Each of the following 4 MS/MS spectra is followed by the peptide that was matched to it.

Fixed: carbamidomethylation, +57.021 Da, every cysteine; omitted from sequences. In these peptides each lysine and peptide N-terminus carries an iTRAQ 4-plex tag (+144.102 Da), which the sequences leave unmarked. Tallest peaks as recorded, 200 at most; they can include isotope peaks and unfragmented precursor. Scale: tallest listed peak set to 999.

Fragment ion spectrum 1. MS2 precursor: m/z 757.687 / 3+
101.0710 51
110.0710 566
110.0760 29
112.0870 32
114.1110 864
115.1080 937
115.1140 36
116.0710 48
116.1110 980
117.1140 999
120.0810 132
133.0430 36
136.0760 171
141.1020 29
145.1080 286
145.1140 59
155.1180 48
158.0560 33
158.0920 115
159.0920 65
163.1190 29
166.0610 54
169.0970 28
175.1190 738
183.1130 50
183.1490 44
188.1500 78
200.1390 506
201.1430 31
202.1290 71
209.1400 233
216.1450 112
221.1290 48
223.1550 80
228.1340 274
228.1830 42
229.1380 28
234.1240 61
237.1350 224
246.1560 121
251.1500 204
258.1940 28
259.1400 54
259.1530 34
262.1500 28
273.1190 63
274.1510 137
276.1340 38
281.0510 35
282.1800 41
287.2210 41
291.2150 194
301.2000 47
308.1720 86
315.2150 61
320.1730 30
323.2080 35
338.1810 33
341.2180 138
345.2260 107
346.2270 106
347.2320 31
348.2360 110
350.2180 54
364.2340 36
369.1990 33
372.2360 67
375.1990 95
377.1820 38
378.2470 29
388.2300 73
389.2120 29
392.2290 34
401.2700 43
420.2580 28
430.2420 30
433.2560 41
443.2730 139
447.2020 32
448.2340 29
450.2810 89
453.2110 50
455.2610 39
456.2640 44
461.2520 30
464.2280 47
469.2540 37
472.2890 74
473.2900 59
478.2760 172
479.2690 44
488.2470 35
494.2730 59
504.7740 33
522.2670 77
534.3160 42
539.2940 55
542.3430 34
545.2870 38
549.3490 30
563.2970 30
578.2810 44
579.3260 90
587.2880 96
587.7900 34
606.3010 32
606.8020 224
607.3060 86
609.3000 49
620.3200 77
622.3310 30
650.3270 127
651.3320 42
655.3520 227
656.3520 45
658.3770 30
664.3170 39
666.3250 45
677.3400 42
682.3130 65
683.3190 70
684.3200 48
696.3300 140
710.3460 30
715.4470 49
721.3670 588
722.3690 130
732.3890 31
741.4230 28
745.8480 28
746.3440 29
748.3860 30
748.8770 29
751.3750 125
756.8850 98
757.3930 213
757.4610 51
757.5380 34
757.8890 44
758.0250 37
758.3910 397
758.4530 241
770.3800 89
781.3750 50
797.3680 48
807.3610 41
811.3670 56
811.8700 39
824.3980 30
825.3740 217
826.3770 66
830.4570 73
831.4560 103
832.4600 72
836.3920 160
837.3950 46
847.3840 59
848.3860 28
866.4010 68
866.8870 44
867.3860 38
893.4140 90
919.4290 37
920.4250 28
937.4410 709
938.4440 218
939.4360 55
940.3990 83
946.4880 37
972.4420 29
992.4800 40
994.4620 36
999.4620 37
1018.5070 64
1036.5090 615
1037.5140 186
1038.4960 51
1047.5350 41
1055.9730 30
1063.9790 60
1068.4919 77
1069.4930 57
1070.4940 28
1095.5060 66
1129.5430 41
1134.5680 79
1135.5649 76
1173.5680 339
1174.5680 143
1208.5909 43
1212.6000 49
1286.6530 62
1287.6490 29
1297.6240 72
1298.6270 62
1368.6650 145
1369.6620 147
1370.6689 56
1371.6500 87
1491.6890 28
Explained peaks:
mz,ion
175.1190,y1
389.2120,y3
609.3000,y5
696.3300,y6
825.3740,y7
940.3990,y8
1212.6000,y9
606.8020,y9^2
664.3170,y10^2
745.8480,y11^2
811.3670,y12^2
999.4620,y15^2
274.1510,b1
375.1990,b2
522.2670,b3
650.3270,b4
666.3250,b8^2
158.0920,y1-NH3
273.1190,y2-NH3
807.3610,y7-H2O
866.8870,y13-NH3^2
246.1560,a1
494.2730,a3
622.3310,a4
377.1820,internal TFQ
101.0710,immonium Q
112.0870,immonium R-NH3
120.0810,immonium F
136.0760,immonium Y
145.1080,tag ion
114.1110,reporter ion
115.1080,reporter ion
115.1140,reporter ion
116.1110,reporter ion
117.1140,reporter ion
607.3060,y9^2+i
651.3320,b4+i
746.3440,y11^2+i
811.8700,y12^2+i
826.3770,y7+i
867.3860,y13-NH3^2+i
Match: ETFQMYDKDESGYVDR - 0.99
Protein's organism: Mus musculus
Stretches of unproven order: G12-Y13, V14-D15

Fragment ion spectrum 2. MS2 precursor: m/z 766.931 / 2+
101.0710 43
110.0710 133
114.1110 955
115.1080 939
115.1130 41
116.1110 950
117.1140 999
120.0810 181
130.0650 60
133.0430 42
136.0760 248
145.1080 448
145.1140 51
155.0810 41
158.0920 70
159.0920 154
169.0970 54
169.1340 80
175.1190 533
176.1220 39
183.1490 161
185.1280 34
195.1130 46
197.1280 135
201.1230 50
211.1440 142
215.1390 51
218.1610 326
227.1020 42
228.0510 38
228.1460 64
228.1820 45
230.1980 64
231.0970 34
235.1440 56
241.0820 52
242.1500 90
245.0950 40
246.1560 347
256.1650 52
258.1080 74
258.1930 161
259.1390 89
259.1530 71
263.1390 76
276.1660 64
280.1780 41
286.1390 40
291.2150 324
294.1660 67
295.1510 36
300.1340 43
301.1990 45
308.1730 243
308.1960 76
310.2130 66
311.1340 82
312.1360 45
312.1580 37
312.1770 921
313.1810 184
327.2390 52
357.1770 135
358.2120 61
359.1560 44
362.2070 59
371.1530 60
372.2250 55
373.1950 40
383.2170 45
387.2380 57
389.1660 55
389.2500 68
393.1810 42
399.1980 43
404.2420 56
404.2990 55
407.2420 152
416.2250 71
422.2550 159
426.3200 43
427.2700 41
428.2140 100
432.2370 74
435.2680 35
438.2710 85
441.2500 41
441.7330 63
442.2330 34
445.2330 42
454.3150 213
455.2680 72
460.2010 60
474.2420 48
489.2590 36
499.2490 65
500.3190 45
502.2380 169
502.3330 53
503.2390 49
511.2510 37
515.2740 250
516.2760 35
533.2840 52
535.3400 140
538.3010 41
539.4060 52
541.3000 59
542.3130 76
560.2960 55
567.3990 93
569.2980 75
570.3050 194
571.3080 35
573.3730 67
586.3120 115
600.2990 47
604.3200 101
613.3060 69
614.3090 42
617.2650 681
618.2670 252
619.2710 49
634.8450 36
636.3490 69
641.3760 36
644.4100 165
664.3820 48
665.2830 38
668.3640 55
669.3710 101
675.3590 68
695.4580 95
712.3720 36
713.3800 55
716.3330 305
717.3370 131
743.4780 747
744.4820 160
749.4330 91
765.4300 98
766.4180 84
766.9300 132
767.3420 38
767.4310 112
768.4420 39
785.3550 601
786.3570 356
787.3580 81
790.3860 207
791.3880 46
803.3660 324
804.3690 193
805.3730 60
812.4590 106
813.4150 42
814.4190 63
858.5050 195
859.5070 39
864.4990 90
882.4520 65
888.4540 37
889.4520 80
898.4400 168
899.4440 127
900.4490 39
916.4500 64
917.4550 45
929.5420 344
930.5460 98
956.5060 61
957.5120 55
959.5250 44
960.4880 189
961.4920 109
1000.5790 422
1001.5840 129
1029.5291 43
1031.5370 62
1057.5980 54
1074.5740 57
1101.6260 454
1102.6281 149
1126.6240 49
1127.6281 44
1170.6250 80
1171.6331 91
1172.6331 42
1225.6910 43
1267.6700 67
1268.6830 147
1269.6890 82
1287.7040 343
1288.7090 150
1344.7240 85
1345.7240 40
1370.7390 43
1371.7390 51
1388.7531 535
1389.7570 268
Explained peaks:
mz,ion
175.1190,y1
276.1660,y2
389.2500,y3
502.3330,y4
573.3730,y5
644.4100,y6
743.4780,y7
858.5050,y8
929.5420,y9
1000.5790,y10
1101.6260,y11
1287.7040,y12
246.1560,b1
432.2370,b2
533.2840,b3
604.3200,b4
675.3590,b5
790.3860,b6
889.4520,b7
960.4880,b8
1031.5370,b9
158.0920,y1-NH3
259.1390,y2-NH3
372.2250,y3-NH3
542.3130,y11-H2O^2
515.2740,b3-H2O
586.3120,b4-H2O
218.1610,a1
404.2420,a2
766.9300,precursor^2
242.1500,internal VAA
256.1650,internal AAI
258.1080,internal AAD
286.1390,internal ADV
357.1770,internal AADV
359.1560,internal TAAD
159.0920,immonium W
145.1080,tag ion
114.1110,reporter ion
115.1080,reporter ion
115.1130,reporter ion
116.1110,reporter ion
117.1140,reporter ion
176.1220,y1+i
516.2760,b3-H2O+i
744.4820,y7+i
767.4310,precursor^2+i
791.3880,b6+i
859.5070,y8+i
930.5460,y9+i
961.4920,b8+i
1001.5840,y10+i
1102.6281,y11+i
1288.7090,y12+i
Match: TWTAADVAAIITR - 0.99
Protein's organism: Mus musculus
Stretches of unproven order: none

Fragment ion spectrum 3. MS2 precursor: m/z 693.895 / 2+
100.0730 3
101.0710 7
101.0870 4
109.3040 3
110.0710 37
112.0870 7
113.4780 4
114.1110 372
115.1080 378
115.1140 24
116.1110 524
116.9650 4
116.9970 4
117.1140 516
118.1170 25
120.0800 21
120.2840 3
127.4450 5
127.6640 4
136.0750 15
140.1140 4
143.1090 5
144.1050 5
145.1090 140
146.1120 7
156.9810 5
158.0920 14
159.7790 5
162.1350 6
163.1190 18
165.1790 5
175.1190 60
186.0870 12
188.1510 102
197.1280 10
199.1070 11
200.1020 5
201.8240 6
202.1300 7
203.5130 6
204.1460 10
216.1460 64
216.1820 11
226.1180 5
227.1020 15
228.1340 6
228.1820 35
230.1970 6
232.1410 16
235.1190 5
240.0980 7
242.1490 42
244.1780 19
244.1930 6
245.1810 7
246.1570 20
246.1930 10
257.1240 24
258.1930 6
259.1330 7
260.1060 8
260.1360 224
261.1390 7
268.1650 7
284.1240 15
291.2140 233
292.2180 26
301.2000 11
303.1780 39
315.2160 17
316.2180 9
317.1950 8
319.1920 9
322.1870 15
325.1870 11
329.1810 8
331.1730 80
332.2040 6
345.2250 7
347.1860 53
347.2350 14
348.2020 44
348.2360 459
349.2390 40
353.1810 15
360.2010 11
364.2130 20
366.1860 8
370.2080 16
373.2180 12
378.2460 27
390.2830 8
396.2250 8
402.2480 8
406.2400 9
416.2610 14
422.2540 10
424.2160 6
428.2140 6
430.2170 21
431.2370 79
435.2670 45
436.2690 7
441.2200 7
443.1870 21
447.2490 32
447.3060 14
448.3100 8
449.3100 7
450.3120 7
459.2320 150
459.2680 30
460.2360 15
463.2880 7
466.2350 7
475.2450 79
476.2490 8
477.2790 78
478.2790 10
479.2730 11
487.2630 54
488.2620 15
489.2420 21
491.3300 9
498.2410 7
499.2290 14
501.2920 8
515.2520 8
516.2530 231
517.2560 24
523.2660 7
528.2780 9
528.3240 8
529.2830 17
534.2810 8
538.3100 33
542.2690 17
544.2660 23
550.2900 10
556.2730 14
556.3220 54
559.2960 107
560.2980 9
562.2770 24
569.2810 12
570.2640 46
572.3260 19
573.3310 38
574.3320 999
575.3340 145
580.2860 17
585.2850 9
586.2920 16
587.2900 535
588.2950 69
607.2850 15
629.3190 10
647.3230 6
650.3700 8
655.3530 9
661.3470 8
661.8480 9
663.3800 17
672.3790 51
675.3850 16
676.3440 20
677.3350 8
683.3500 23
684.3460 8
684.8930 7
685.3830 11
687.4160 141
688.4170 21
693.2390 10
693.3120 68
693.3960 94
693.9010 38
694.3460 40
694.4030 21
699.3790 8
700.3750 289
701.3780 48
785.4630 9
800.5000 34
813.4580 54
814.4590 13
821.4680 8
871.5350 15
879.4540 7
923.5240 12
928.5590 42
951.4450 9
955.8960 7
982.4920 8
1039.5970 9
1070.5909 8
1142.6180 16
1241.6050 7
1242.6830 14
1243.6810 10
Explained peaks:
mz,ion
291.2140,y1
348.2360,y2
477.2790,y3
574.3320,y4
687.4160,y5
800.5000,y6
871.5350,y7
928.5590,y8
260.1360,b1
331.1730,b2
459.2320,b3
516.2530,b4
587.2900,b5
700.3750,b6
813.4580,b7
459.2680,y3-H2O
556.3220,y4-H2O
1039.5970,y9-NH3
441.2200,b3-H2O
498.2410,b4-H2O
499.2290,b4-NH3
569.2810,b5-H2O
570.2640,b5-NH3
683.3500,b6-NH3
232.1410,a1
303.1780,a2
431.2370,a3
488.2620,a4
559.2960,a5
672.3790,a6
785.4630,a7
684.8930,precursor-H2O^2
685.3830,precursor-NH3^2
158.0920,internal QG-CO
186.0870,internal QG
199.1070,internal PE-CO
200.1020,internal AQ
227.1020,internal PE
242.1490,internal GAL
257.1240,internal AQG
284.1240,internal PEG
370.2080,internal QGAL
101.0710,immonium Q
145.1090,tag ion
114.1110,reporter ion
115.1080,reporter ion
115.1140,reporter ion
116.1110,reporter ion
117.1140,reporter ion
118.1170,reporter ion+i
146.1120,tag ion+i
261.1390,b1+i
292.2180,y1+i
349.2390,y2+i
460.2360,b3+i
478.2790,y3+i
517.2560,b4+i
560.2980,a5+i
575.3340,y4+i
588.2950,b5+i
688.4170,y5+i
701.3780,b6+i
814.4590,b7+i
Match: DAQGALIPEGK - 0.99
Stretches of unproven order: none

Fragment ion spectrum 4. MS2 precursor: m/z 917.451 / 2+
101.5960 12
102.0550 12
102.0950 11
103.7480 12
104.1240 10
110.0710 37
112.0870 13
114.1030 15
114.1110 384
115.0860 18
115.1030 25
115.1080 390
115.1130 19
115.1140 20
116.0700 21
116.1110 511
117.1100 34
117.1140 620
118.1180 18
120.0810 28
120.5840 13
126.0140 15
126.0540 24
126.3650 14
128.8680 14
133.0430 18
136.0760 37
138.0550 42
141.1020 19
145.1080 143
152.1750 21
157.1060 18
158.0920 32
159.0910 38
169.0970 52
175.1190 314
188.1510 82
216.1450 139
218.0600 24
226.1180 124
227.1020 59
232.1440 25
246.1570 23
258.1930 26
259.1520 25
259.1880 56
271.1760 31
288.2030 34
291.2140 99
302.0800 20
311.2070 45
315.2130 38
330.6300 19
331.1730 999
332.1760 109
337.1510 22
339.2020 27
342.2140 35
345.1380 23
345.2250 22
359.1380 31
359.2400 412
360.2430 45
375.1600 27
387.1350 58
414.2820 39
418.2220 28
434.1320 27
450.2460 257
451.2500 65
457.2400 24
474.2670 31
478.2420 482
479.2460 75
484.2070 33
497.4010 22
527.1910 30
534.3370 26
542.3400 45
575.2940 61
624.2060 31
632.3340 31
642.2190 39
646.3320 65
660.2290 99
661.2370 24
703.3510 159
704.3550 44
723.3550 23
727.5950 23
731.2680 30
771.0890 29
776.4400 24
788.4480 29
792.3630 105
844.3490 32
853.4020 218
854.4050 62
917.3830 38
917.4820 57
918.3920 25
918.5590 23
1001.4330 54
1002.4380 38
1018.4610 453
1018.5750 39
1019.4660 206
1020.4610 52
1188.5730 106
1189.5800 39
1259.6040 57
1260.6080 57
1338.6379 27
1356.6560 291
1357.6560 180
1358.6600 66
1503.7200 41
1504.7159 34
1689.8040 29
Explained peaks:
mz,ion
175.1190,y1
288.2030,y2
359.2400,y3
474.2670,y4
632.3340,y6
792.3630,y7
1018.4610,y9
1188.5730,y11
1356.6560,y13
1503.7200,y14
216.1450,b1
331.1730,b2
478.2420,b3
575.2940,b4
646.3320,b5
703.3510,b6
158.0920,y1-NH3
271.1760,y2-NH3
342.2140,y3-NH3
457.2400,y4-NH3
1001.4330,y9-NH3
1338.6379,y13-H2O
188.1510,a1
450.2460,a3
141.1020,internal PA-CO
169.0970,internal PA
218.0600,internal CG
226.1180,internal PAG
227.1020,internal PE
339.2020,internal PAGI
345.1380,internal GTDA
387.1350,internal PEC
434.1320,internal CGTD
660.2290,internal PECGTD
102.0550,immonium E
112.0870,immonium R-NH3
120.0810,immonium F
133.0430,immonium C(cam)
145.1080,tag ion
114.1030,reporter ion
114.1110,reporter ion
115.1030,reporter ion
115.1080,reporter ion
115.1130,reporter ion
115.1140,reporter ion
116.1110,reporter ion
117.1100,reporter ion
117.1140,reporter ion
118.1180,reporter ion+i
332.1760,b2+i
360.2430,y3+i
451.2500,a3+i
479.2460,b3+i
661.2370,internal PECGTD+i
704.3550,b6+i
1002.4380,y9-NH3+i
1019.4660,y9+i
1020.4610,y9+2i
1189.5800,y11+i
1357.6560,y13+i
1358.6600,y13+2i
1504.7159,y14+i
Match: ADFPAGIPECGTDALR - 0.99
Protein's organism: Mus musculus
Stretches of unproven order: P8-E9, G11-T12

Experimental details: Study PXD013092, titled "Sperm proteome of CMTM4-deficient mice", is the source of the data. The sample originates from Mus musculus. enzyme=trypsin. The instrument in this experiment was Q Exactive.